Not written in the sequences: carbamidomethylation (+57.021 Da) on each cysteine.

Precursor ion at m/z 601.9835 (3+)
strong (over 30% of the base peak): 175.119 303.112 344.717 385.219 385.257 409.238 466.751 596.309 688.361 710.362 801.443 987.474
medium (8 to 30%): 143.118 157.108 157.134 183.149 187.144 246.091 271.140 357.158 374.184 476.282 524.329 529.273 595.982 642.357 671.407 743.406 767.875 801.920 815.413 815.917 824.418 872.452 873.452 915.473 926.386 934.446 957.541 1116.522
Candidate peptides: {"RLDGSLTEDEFRPLR": "99%"}
Mods: none; Mass error: +0.6 ppm; Matched intensity: 67%; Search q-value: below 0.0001; Observed mass: 1802.929 Da; Order not shown by the fragments: G4-S5, F11-R12, P13-L14
Fragment matches: y1 +R at 175.119; y3 +PL at 385.257; y5^2 +FR at 344.717; y6^2 +E at 409.238; y7^2 +D at 466.751; y12^2 at 710.362; y13^2 +D at 767.875; y14^2 +L at 824.418; b3 +RLD at 385.219; b5 +GS at 529.273; b6 +L at 642.357; b7 +T at 743.406; b8 +E at 872.452; b9 +D at 987.474; b10 +E at 1116.522; b14^2 at 815.413; y1-H2O at 157.108; y4-NH3 at 524.329; y5-NH3 at 671.407; y7-NH3 at 915.473; y14-NH3^2 at 815.917; parent-H2O^3 at 595.982; parent-NH3^3 at 596.309; b8 iso1 at 873.452

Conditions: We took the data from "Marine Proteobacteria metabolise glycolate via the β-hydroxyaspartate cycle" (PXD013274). Organism: Paracoccus denitrificans PD1222. Sample conditions: strain: PD1222; material: cells; time: mid-exponential phase; extract: SDS lysate, tryptic peptides (SP3). Peptides were produced with trypsin as the protease. Spectrometer: Q Exactive.